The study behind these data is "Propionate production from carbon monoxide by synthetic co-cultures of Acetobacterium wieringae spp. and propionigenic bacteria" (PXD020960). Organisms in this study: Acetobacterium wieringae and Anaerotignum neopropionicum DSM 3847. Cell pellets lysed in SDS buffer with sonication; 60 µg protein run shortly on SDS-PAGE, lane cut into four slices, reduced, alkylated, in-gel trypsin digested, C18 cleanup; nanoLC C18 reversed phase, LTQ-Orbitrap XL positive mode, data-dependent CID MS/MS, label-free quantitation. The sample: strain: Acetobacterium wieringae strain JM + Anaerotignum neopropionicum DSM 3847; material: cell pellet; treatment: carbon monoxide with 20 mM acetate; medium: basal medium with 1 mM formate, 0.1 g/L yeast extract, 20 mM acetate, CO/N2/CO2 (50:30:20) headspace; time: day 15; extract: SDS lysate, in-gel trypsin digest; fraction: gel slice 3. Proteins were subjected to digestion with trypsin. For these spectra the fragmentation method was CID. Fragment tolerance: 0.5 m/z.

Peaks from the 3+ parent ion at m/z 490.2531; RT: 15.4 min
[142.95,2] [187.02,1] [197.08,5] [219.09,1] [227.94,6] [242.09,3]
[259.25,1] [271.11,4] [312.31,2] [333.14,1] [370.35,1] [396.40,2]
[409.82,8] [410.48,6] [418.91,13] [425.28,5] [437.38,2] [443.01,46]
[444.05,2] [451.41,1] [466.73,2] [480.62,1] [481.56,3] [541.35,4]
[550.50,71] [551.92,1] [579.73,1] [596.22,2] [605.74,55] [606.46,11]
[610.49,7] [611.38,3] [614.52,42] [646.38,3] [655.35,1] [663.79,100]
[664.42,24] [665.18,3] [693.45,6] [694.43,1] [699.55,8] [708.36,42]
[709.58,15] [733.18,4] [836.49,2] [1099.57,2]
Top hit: AAVQPTYDKYGQK
Assignment confidence: high, 99%
Modified residues: none | Theoretical neutral mass: 1467.7358 Da | Intensity explained: 56% | Bonds covered: 5 of 12 | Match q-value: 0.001 | Species: Anaerotignum neopropionicum | Precursor neutral mass: 1467.737 Da
What each peak is:
mz,ion
312.31,y5^2
1099.57,y9
550.50,y9^2
614.52,y10^2 +Q
663.79,y11^2 +V
443.01,y11^3
699.55,y12^2 +A
466.73,y12^3
142.95,b2 +AA
242.09,b3 +V
606.46,y5-NH3
541.35,y9-H2O^2